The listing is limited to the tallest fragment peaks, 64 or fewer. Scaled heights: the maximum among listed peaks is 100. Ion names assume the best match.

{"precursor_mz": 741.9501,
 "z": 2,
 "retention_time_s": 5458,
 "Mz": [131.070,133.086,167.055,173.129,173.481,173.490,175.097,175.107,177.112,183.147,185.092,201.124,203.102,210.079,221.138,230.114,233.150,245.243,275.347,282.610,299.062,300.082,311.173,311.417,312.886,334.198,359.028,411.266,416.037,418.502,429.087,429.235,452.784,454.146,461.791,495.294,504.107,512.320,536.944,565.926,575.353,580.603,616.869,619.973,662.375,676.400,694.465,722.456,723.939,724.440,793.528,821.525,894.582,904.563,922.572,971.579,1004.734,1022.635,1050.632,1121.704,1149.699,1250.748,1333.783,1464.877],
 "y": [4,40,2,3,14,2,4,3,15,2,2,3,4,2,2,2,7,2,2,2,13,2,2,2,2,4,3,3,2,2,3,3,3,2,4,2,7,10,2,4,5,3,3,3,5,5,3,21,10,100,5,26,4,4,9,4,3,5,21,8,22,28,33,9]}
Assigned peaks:
233.15	y2
334.20	y3
662.38	y6
971.58	y9
512.32	b4
722.46	b6
821.53	b7
411.27	b7(2+)
922.57	b8
461.79	b8(2+)
1050.63	b9
1149.70	b10
575.35	b10(2+)
1250.75	b11
676.40	b12(2+)
495.29	b4-NH3
904.56	b8-H2O
452.78	b8-H2O(2+)
616.87	b11-H2O(2+)
1333.78	b12-H2O
694.47	a6
793.53	a7
894.58	a8
1022.64	a9
1121.70	a10
173.13	VT-CO internal
175.11	TT-CO internal
185.09	TT-H2O internal
201.12	VT internal
203.10	TT internal
230.11	TQ internal
Ranking:
1. RLLEPLVTQVTTL (0.99)

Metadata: Sample from Homo sapiens. Sample conditions: run type: fraction series; strain: SK-N-MC expressing HLA-A*02:01; material: cells; health: Ewing sarcoma; treatment: untreated; extract: HLA class I peptides (bb7.2 immunoprecipitation); fraction: 4. The peptides were analyzed without enzymatic digestion. Data acquired on Orbitrap Fusion.